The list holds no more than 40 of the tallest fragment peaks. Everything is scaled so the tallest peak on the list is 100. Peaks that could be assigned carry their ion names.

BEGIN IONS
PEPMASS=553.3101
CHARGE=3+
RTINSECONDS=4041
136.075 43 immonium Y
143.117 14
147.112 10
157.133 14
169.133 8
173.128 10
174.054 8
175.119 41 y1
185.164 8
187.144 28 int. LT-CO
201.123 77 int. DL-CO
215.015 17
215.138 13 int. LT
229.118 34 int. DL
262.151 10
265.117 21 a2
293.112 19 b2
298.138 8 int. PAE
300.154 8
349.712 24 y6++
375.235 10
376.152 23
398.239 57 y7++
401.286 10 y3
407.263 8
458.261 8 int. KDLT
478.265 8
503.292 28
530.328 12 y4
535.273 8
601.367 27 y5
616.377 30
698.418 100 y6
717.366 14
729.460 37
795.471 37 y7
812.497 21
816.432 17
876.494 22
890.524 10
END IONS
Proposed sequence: YEIKDLTPPAEILR 99%
Chemical formula: C76H124N18O23
Mass error: -0.1 ppm
Explained intensity: 62%
Bonds covered: 7 of 13
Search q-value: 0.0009
Measured neutral mass: 1656.908 Da
Order taken from the database: Y1-E2, I3-T7

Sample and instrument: The proteins had been digested by trypsin. The mass spectrometer was Q Exactive.